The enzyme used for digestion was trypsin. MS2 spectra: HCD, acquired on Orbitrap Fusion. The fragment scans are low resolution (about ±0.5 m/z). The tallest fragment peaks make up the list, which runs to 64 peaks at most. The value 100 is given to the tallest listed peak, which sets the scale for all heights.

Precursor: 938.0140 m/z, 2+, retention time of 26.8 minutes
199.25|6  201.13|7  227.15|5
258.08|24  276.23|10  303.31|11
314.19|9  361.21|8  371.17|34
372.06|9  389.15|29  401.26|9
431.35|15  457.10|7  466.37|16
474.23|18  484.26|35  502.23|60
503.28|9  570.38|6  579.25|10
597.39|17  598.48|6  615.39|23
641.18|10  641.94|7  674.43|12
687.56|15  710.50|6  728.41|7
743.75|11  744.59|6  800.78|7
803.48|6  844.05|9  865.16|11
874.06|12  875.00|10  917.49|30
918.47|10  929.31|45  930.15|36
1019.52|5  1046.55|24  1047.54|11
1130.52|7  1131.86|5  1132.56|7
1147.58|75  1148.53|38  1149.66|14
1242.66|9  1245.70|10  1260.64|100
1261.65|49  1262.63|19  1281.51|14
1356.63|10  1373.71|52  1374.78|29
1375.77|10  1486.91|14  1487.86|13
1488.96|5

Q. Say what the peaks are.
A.
y2 +RK: 303.31
y3 +K: 431.35
y5 +NE: 674.43
y6 +E: 803.48
y7 +N: 917.49
y8 +E: 1046.55
y9 +T: 1147.58
y10 +L: 1260.64
y11 +I: 1373.71
y11^2+: 687.56
y12 +L: 1486.91
y13^2+ +L: 800.78
y14^2+ +S: 844.05
b3 +TSS: 276.23
b4 +L: 389.15
b5 +L: 502.23
b6 +I: 615.39
b7 +L: 728.41
b15^2+: 865.16
y9-NH3: 1130.52
y10-H2O: 1242.66
y11-NH3: 1356.63
b3-H2O: 258.08
b4-H2O: 371.17
b5-H2O: 484.26
b6-H2O: 597.39
b7-H2O: 710.50
a4: 361.21
a5: 474.23
parent-H2O^2+: 929.31
b4-H2O isotope: 372.06
b5 isotope: 503.28
b6-H2O isotope: 598.48
y7 isotope: 918.47
y8 isotope: 1047.54
y9 isotope: 1148.53
y10 isotope: 1261.65
y11 isotope: 1374.78
y12 isotope: 1487.86

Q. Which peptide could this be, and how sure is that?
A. TSSLLILTENENEKRK
Confidence: 99%

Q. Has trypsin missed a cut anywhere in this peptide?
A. n = 2; after K14 and R15.